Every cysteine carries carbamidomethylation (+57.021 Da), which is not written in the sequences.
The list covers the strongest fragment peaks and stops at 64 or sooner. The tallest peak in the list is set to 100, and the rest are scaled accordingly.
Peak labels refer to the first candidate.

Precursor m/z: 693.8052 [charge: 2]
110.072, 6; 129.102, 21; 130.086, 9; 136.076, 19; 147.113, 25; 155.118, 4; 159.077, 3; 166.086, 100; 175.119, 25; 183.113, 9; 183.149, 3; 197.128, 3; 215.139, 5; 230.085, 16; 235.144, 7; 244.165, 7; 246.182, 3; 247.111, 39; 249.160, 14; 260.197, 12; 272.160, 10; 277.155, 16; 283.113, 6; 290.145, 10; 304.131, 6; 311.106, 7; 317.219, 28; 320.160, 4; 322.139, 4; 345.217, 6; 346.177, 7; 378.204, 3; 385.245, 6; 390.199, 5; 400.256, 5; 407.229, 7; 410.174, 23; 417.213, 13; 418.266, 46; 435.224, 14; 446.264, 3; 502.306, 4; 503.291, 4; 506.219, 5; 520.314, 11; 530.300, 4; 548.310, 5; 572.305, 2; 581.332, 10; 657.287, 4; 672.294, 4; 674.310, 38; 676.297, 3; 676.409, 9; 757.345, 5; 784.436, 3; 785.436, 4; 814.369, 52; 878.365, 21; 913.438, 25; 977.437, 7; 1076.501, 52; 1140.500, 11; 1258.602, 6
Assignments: Y immonium at 136.08 | y1 at 175.12 | b2-CH4SO at 183.11 | b2 at 247.11 | y2 at 290.15 | internal VGM[Oxidation] at 304.13 | internal YVG at 320.16 | b3-CH4SO at 346.18 | b3 at 410.17 | y4 at 506.22 | y6-NH3 at 657.29 | y6 at 674.31 | y7-CH4SO at 757.35 | y8-CH4SO at 814.37 | y8 at 878.37 | y9-CH4SO at 913.44 | y9 at 977.44 | y10-CH4SO at 1076.50 | y10 at 1140.50
ID: VM[Oxidation]YVGM[Oxidation]PASEDR (99%)
PTMs: oxidation on M2 and oxidation on M6
Elemental formula: C57H91N15O21S2
Monoisotopic mass: 1385.5955 Da
Intensity explained: 43%
Cleavages seen: 7 of 11
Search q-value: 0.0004
Source protein: Nuclear valosin-containing protein-like (LOC118267430, A0A2H1WAY0)
Position in protein: 735-746
Species: Spodoptera frugiperda
Neutral mass: 1385.596 Da

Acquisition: Species listed for the study: Spodoptera frugiperda and Trichoplusia ni. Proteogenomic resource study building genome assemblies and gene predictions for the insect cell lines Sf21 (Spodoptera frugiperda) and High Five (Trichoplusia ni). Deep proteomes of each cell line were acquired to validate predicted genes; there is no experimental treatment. Conditions of this sample: strain: Sf21; material: cells; extract: tryptic peptides, high pH reversed-phase prefractionated; method: MaxQuant Andromeda peak list, HCD FTMS. Peptides were generated by digestion with trypsin. Note that fragments of known charge are reported as if singly charged.